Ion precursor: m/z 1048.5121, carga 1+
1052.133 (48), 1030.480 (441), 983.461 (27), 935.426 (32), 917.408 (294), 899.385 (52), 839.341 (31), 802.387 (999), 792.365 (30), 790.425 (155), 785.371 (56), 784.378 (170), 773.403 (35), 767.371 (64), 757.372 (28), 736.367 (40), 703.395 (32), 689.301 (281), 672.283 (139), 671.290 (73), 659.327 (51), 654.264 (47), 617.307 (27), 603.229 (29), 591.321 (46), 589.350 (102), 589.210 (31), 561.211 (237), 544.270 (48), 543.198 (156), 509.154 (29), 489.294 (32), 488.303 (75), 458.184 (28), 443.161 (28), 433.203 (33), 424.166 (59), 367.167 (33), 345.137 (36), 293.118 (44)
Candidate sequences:
1) EESNTKIDL (near certain, 99%)
Formula: C43H73N11O19
Precursor mass error: -3.4 ppm
Bond coverage: 7 of 8
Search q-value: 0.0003
Protein match: Vigilin (HDLBP, Q00341)
Protein positions: 609-617
Species: Homo sapiens
Order not fixed by the main ion series: none
Ion assignments: y4 (488.303) | b5-18 (543.198) | b5 (561.211) | y5 (589.350) | b6-18 (671.290) | b6-17 (672.283) | b6 (689.301) | y6 (703.395) | y7-17 (773.403) | b7-18 (784.378) | b7-17 (785.371) | y7 (790.425) | b7 (802.387) | b8 (917.408)

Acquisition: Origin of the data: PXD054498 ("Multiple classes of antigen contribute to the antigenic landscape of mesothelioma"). Sampled organism(s): Homo sapiens. The sample: material: pleural effusion cells; clinical group: epithelioid malignant pleural mesothelioma; extract: HLA class I peptides (W6/32 immunoprecipitation). Enzyme field: none; sample not digested. The peptides were measured on Bruker Daltonics timsTOF series.